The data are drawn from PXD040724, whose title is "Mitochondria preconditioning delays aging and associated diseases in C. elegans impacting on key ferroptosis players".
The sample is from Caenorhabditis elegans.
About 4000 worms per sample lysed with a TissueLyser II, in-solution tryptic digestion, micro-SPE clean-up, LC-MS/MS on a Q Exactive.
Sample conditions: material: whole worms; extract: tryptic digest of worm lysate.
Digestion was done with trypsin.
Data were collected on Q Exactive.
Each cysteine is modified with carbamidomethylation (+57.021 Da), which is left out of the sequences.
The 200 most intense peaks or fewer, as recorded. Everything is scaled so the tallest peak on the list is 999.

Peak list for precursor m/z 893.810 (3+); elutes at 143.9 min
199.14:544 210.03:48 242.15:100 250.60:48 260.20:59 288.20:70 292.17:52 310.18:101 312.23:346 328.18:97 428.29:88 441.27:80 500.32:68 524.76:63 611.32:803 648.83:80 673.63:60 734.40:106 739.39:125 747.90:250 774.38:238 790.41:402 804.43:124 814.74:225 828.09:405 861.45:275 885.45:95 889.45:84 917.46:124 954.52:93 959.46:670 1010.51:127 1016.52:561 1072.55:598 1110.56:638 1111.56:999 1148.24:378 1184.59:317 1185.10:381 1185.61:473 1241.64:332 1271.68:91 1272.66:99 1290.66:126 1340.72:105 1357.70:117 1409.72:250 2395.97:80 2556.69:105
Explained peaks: 310.18 = y_2 +YK | 611.32 = y_5 +PGF | 774.38 = y_6 +Y | 959.46 = y_8 +GQ | 1072.55 = y_9 +I | 1409.72 = y_12 +SHL | 1010.51 = y_18++ | 1184.59 = y_22++ | 1290.66 = y_24++ +VL | 199.14 = b_2 +VV | 312.23 = b_3 +L | 1357.70 = b_14 | 747.90 = b_15++ +H | 804.43 = b_16++ +L | 1185.10 = y_22++ iso1 | 1185.61 = y_22++ iso2
Proposed peptides:
1) VVLFGGSHGGFLVSHLIGQYPGFYK - high
PTMs: none
Chemical formula: C130H187N31O31
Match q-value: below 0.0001
Organism: Caenorhabditis elegans
Precursor neutral mass: 2678.408 Da
Residues whose order the peaks leave open: F4-S7, H8-V13, G18-Q19, P21-F23, Y24-K25